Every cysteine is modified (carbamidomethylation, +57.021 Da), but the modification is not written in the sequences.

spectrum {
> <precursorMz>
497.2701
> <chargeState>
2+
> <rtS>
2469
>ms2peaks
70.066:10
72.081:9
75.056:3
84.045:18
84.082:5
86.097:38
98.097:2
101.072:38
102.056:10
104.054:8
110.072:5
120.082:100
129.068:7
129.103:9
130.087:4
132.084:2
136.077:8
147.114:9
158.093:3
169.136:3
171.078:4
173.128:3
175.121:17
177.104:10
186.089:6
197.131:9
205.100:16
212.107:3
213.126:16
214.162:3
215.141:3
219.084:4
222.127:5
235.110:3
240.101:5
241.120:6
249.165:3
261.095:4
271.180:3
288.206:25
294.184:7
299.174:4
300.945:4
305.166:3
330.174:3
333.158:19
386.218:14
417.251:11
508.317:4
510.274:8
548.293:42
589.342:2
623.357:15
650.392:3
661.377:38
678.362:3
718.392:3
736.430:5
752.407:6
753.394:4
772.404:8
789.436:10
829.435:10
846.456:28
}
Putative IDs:
1) FGQIMEIR (99%)
Modified residues: none | Molecular formula: C44H72N12O12S | Theoretical neutral mass: 992.5113 Da | Precursor error: +14.4 ppm | Matched intensity: 70% | Cleavages seen: 7 of 7 | Measured neutral mass: 992.526 Da | Termini: one end was not made by the enzyme | Order taken from the database: none
Assigned peaks: 84.045 -> E-H2O immonium, 86.097 -> L/I immonium, 101.072 -> Q immonium, 102.056 -> E immonium, 104.054 -> M immonium, 120.082 -> F immonium, 158.093 -> y1-NH3, 175.121 -> y1, 177.104 -> a2, 186.089 -> int GQ, 205.100 -> b2, 261.095 -> int ME, 271.180 -> y2-NH3, 288.206 -> y2, 299.174 -> int GQI, 305.166 -> a3, 333.158 -> b3, 386.218 -> y6-H2O++, 417.251 -> y3, 548.293 -> y4, 661.377 -> y5, 772.404 -> y6-NH3, 789.436 -> y6, 829.435 -> y7-NH3, 846.456 -> y7

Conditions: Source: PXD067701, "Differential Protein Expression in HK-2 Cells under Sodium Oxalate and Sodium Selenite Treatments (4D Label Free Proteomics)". The sample was obtained from Homo sapiens. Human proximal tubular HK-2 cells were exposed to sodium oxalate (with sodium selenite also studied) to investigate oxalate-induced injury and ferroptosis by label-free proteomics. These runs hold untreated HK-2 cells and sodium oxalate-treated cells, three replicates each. Urea lysis, FASP trypsin digestion; nanoLC (EASY nLC 1200, 30 cm C18, 150 min gradient) on Q Exactive HF-X, data-dependent acquisition, HCD top 60. Recorded for this sample: strain: HK-2; material: cells. Proteins were cut into peptides with trypsin. The method of fragmentation was HCD.